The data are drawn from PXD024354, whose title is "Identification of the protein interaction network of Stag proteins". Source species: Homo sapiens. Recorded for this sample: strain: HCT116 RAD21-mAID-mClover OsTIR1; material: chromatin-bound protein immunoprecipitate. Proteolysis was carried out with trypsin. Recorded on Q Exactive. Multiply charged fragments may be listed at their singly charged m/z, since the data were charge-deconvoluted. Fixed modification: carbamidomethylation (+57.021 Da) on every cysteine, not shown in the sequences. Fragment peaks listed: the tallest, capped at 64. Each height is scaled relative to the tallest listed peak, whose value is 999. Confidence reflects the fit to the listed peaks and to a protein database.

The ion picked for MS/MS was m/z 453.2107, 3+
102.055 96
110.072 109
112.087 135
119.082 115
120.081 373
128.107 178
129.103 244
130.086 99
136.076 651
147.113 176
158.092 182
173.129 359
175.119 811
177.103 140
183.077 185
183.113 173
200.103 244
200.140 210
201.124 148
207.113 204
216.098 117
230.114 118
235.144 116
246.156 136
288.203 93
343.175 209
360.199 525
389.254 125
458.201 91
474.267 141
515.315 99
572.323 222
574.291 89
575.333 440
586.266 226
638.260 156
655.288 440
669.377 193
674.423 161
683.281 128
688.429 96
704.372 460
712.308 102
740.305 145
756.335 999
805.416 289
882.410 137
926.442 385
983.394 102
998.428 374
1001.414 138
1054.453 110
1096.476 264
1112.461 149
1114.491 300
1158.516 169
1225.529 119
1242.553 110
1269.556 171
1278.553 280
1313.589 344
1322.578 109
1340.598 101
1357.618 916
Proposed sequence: no confident match
Neutral mass: 1356.610 Da